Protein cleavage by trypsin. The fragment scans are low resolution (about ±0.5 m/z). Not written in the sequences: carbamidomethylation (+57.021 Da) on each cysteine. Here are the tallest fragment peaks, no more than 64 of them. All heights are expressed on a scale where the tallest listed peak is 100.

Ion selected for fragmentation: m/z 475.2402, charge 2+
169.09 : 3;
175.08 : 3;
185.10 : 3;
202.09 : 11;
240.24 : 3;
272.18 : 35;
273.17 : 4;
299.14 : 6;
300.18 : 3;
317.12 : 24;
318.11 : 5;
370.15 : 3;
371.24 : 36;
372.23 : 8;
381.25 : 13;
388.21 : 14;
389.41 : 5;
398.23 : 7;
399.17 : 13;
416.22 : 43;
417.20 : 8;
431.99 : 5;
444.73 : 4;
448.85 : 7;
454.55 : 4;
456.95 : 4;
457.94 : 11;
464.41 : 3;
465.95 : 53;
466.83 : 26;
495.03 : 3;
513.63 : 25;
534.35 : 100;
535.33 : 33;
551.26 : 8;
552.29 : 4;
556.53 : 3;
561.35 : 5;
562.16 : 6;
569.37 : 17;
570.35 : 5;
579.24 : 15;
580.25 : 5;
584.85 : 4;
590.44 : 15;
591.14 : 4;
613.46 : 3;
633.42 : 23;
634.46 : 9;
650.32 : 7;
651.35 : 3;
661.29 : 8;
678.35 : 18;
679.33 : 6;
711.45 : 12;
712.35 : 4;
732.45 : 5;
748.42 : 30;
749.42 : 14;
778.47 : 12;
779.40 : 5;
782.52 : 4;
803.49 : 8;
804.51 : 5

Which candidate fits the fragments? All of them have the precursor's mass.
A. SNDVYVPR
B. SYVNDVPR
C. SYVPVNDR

Option A. For the b and y ions, the match counts are 12 for A, 8 for B and 3 for C.

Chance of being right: 0.99
Peak labels:
175.08,y1
185.10,b2-NH3
202.09,b2
272.18,y2
299.14,b3-H2O
317.12,b3
371.24,y3
372.23,y3 isotope
388.21,a4
398.23,b4-H2O
399.17,b4-NH3
416.22,b4
417.20,b4 isotope
465.95,parent-H2O++
534.35,y4
535.33,y4 isotope
551.26,a5
562.16,b5-NH3
579.24,b5
580.25,b5 isotope
633.42,y5
634.46,y5 isotope
650.32,a6
661.29,b6-NH3
678.35,b6
679.33,b6 isotope
748.42,y6
749.42,y6 isotope